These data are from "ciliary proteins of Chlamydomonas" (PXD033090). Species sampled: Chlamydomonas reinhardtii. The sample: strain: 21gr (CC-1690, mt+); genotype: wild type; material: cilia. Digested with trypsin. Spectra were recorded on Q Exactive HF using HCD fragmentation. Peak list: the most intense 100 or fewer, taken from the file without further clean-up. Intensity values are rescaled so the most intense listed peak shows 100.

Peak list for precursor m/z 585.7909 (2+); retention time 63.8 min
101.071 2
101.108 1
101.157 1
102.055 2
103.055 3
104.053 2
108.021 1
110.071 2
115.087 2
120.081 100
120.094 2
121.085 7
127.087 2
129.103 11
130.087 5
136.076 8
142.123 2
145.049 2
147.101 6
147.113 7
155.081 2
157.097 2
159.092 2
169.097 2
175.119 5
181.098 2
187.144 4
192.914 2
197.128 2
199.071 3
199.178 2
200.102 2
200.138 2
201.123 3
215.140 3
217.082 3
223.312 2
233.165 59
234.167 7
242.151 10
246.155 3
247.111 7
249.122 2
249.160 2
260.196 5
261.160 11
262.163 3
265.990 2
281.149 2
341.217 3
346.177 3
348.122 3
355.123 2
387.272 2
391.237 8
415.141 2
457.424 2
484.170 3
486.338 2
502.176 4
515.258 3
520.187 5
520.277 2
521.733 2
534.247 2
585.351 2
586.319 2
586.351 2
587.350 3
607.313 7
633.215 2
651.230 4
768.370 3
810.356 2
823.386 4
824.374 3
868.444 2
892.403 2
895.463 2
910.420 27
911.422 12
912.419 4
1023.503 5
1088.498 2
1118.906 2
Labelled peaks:
- 120.081: imm. F
- 233.165: a2
- 910.420: y8
- 911.422: y8 M+1
- 129.103: y1-H2O
- 261.160: b2
- 391.237: y3
- 147.113: y1
- 234.167: a2 M+1
- 121.085: imm. F M+1
- 607.313: y5
- 260.196: y2
- 1023.503: y9
- 130.087: y1-NH3
- 912.419: y8 M+2
- 823.386: y7
- 201.123: internal-LS
- 217.082: internal-SE
- 262.163: b2 M+1
- 348.122: internal-SEM
- 199.071: internal-SE-H2O
- 104.053: imm. M
- 520.277: y4
- 892.403: y8-H2O
- 102.055: imm. E
- 101.108: imm. K
Candidates, best first:
1. FLSSESEMLK	99%
Formula: C51H83N11O18S; Calculated mass: 1169.5638 Da; Observed mass: 1169.567 Da